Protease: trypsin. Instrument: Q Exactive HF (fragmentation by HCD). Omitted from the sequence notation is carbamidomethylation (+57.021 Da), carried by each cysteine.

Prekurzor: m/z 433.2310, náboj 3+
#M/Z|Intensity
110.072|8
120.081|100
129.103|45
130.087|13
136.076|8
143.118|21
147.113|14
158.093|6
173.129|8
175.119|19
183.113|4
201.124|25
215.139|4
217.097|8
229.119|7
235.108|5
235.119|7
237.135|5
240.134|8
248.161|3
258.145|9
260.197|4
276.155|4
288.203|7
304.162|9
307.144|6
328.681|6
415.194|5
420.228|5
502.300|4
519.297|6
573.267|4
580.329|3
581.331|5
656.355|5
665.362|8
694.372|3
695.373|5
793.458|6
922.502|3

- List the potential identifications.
  FDLEKYNQLK
Match confidence: almost certain, 99%

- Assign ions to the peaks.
  imm(F) at 120.081, y1-H2O at 129.103, y1 at 147.113, y1-NH3 at 130.087, imm(Y) at 136.076, y5 at 665.362, y6 at 793.458, a2 at 235.108, y4 at 502.300, y2 at 260.197, y7 at 922.502

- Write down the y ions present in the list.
  y1, y2, y4, y5, y6 and y7.

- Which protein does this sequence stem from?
  Calcium uniporter protein, mitochondrial (Mcu, Q3UMR5), residues 311 to 320.